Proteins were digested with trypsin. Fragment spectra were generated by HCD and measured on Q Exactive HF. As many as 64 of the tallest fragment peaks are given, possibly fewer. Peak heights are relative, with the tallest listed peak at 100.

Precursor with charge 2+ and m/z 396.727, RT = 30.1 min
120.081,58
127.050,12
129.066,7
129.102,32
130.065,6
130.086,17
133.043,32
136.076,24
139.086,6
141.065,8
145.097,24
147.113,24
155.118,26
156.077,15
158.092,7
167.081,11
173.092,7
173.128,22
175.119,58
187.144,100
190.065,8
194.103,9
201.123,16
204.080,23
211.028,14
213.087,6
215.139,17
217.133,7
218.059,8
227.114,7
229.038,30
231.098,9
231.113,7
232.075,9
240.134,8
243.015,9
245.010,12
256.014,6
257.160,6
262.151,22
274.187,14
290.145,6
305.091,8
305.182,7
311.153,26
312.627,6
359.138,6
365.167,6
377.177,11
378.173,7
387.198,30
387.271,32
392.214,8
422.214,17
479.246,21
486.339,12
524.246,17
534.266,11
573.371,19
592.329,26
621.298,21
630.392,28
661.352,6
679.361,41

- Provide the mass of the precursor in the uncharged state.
  Subtract 1.00728 from the m/z and multiply the result by 2: 791.439 Da.

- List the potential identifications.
  LSLSSGTK
Estimated confidence: 0.99
Could also be: nothing close

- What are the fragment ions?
  m/z 129.10: y(1)-H2O
m/z 130.09: y(1)-NH3
m/z 147.11: y(1)
m/z 173.13: a(2)
m/z 201.12: b(2)
m/z 305.18: y(3)
m/z 392.21: y(4)
m/z 479.25: y(5)
m/z 592.33: y(6)
m/z 661.35: y(7)-H2O
m/z 679.36: y(7)

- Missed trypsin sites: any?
  No missed cleavages.

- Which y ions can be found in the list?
  y1, y3, y4, y5, y6 and y7.